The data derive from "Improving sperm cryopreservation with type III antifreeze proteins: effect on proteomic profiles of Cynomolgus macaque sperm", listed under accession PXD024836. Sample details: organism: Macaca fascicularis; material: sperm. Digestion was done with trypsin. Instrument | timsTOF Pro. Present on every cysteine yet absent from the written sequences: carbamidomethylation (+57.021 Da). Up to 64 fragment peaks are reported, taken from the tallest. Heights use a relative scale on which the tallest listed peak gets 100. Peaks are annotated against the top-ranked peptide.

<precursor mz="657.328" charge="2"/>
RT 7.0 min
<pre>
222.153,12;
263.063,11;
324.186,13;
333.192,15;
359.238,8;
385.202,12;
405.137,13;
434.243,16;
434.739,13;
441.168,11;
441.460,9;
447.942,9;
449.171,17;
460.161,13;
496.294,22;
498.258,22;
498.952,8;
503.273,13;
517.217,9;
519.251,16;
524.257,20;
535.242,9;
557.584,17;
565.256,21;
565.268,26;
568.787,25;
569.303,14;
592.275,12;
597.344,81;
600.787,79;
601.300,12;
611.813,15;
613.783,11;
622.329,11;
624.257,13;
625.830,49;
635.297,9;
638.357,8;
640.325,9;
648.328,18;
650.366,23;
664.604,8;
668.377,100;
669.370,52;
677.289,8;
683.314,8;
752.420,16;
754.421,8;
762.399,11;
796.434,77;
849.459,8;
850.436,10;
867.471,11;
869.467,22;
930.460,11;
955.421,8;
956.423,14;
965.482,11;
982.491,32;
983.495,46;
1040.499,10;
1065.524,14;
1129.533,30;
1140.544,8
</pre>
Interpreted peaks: 359.238 [y3+ +LAR] | 496.294 [y4+ +H] | 597.344 [y5+ +T] | 668.377 [y6+ +A] | 796.434 [y7+ +Q] | 867.471 [y8+ +A] | 434.243 [y8++] | 982.491 [y9+ +D] | 1129.533 [y10+ +M[+15.9949]] | 565.268 [y10++] | 600.787 [y11++ +A] | 955.421 [b9+] | 650.366 [y6-H2O+] | 849.459 [y8-H2O+] | 568.787 [y11-CH4SO++] | 592.275 [y11-NH3++] | 648.328 [prec-H2O++] | 405.137 [internal-AM[+15.9949]DA]
Suggested sequence: LAM[+15.9949]DAQATHLAR, 99%
Monoisotopic mass: 1312.6558 Da
Intensity explained: 47%
Bond coverage: 9 of 11
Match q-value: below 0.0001
Precursor neutral mass: 1312.641 Da